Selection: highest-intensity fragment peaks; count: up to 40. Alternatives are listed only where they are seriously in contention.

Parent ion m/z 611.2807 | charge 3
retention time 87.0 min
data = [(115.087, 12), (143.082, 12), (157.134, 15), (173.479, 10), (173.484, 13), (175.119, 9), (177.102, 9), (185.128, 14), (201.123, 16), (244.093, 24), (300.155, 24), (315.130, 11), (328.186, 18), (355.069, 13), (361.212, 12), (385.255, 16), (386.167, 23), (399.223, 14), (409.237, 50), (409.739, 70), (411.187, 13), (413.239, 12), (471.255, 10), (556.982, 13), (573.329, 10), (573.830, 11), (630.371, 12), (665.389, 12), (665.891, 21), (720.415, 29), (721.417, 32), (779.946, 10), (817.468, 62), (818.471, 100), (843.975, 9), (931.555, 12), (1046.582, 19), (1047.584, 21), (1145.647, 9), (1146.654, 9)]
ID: GFMTGSTDTSLWTHYK (prob. 0.60) or other (prob. 0.40)
Measured neutral mass: 1830.820 Da
Peak annotations:
- 177.102: a2

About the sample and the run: The sample was sourced from Chlamydomonas reinhardtii. Experimental condition: material: soluble secretome of mating gametes; extract: SDS-PAGE gel slice, tryptic digest. Peptides were generated by digestion with trypsin. Instrument: Orbitrap Fusion (fragmentation by HCD).